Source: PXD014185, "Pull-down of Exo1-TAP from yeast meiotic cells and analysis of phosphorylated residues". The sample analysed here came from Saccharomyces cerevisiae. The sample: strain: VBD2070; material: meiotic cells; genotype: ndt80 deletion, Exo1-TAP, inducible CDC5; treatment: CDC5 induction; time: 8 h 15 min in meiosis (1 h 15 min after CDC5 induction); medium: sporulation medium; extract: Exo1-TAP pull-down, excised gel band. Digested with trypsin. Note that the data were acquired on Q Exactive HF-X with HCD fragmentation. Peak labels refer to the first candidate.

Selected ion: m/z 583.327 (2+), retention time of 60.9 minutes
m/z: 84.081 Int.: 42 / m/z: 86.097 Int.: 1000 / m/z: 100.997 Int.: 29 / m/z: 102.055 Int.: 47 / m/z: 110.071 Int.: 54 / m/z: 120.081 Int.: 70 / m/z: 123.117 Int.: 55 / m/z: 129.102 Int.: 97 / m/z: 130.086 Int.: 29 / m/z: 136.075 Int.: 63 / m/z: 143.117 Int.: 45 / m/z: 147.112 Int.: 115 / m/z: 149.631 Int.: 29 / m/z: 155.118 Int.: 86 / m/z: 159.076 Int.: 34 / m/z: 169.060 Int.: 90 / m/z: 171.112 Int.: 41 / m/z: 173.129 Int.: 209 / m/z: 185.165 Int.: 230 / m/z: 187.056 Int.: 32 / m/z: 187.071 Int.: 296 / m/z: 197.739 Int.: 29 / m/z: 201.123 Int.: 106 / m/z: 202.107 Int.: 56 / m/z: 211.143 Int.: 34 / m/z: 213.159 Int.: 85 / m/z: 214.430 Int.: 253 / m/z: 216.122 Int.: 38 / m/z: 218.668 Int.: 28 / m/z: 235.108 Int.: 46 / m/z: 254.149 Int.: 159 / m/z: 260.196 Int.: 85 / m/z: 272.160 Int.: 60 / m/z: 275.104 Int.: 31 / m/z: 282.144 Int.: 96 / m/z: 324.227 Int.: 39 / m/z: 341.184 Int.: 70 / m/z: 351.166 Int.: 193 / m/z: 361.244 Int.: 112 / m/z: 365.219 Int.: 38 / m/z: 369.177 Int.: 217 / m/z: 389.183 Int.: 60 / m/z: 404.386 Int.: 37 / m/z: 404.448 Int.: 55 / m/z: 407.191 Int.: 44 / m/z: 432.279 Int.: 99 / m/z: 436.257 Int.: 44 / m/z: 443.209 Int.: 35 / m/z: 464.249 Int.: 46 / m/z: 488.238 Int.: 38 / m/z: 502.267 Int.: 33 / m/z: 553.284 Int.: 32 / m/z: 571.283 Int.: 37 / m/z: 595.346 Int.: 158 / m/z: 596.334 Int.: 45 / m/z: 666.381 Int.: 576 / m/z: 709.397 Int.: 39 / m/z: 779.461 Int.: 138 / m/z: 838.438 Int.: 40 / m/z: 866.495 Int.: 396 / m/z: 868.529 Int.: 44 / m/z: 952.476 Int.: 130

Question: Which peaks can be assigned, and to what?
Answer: y(1) 147.112 | y(2) 260.196 | y(3) 361.244 | y(4) 432.279 | y(5) 595.346 | y(6) 666.381 | y(7) 779.461 | y(8) 866.495 | b(2) 187.071 | y(1)-H2O 129.102 | y(1)-NH3 130.086 | b(2)-H2O 169.060 | b(3)-H2O 282.144 | b(4)-H2O 369.177 | a(1) 102.055 | a(2) 159.076 | a(3) 272.160 | internal GI-CO 143.117 | internal GI 171.112 | internal IS-CO 173.129 | internal IS 201.123 | internal AY 235.108 | internal AYAT 407.191 | imm. K-NH3 84.081 | imm. L/I 86.097 | imm. Y 136.075

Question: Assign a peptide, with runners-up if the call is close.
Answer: EGISIAYATLK (confidence 0.99)